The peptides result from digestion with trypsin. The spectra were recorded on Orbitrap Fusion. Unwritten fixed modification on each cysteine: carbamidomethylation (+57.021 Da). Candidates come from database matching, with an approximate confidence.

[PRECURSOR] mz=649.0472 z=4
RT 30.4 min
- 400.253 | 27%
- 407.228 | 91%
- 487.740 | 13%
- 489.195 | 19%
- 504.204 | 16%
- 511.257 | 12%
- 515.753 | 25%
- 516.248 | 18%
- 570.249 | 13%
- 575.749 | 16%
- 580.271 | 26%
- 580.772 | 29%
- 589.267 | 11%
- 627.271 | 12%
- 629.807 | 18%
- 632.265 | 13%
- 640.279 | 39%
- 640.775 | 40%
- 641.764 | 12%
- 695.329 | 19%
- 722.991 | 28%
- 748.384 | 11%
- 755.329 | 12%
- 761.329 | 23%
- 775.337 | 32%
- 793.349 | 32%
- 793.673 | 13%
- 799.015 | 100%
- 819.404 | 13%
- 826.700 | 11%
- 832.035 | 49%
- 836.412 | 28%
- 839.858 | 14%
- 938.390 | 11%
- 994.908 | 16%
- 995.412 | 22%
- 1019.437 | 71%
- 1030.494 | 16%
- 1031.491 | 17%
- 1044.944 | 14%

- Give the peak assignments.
  y3 407.23; PDFE internal 489.20; y9++ 515.75; y10++ 580.27; y10++ isotope 580.77; y11++ 629.81; y12++ 695.33; y13++ 775.34; y20+++ 799.02; y21+++ 832.04; y7 836.41; y14++ 839.86; y17++ 1019.44; y9 1030.49; y9 isotope 1031.49

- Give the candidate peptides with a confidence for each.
  1. VVNDKPDFECMVEGHTDNVPYK | 0.99

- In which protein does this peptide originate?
  Chemotaxis protein MotB (motB, A0A1G5FXW6, Flavobacterium anhuiense), residues 172 to 193.

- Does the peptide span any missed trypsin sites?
  There are none.

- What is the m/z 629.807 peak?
  Identity of m/z 629.807: y11++ - the last 11 residues (VEGHTDNVPYK), charge 2+.